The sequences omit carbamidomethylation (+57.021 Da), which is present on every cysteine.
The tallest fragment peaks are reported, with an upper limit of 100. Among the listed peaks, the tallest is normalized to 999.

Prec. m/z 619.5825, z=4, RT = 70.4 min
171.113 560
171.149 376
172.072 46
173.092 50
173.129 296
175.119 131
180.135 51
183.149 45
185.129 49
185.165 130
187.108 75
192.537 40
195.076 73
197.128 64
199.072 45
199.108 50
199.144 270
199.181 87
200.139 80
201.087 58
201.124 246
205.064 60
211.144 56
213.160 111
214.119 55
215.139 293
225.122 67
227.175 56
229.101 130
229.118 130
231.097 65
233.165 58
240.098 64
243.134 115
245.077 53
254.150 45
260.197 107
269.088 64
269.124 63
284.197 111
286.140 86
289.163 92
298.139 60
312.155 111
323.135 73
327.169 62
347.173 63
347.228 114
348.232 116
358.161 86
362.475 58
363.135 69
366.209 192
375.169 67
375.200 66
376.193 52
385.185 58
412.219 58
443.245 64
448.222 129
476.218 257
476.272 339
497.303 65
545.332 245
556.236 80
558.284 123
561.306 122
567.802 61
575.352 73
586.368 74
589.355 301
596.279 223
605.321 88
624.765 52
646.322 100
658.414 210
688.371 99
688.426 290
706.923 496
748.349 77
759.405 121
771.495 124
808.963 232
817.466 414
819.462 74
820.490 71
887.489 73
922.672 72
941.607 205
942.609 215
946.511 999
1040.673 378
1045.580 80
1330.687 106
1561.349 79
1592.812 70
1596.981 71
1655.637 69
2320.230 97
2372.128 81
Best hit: AVITGM(ox)GIVSSIGNNVEEVLESLK
ID confidence: 0.99
Could also be: none
Mods: oxidation on M6
Chemical formula: C106H183N27O38S
Monoisotopic mass: 2474.2938 Da
Intensity explained: 30%
Backbone bonds with an ion: 13 of 23
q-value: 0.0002
Source protein: 3-oxoacyl-[acyl-carrier-protein] synthase 1 (fabB, B6EIW2)
Residues: 4-27
Neutral mass: 2474.301 Da
Order not fixed by the main ion series: A1-V2, T4-G7, V9-I12, G13-N15, L23-K24
Annotation:
ion	m/z
y_2	260.197
y_3	347.228
y_4	476.272
y_5	589.355
y_6	688.426
y_7	817.466
y_8	946.511
y_9	1045.580
y_12	1330.687
b_2	171.113
b_3	284.197
b_7	646.322
b_8	759.405
internal-VEE	358.161
internal-TGM(ox)G	363.135
internal-GM(ox)GI	375.169
internal-GNNV	385.185

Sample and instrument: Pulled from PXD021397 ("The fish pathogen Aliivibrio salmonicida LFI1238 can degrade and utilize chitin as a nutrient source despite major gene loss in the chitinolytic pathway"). Taxonomy: Aliivibrio salmonicida LFI1238. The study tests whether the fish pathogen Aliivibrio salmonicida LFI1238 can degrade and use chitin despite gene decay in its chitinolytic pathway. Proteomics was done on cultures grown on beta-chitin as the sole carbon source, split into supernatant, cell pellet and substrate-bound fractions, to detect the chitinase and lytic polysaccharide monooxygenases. Conditions of this sample: strain: LFI1238; medium: minimal medium with 1% beta-chitin as sole carbon source; time: mid-exponential phase. The digestion used trypsin. The spectra come from Q Exactive, and fragmentation was by HCD.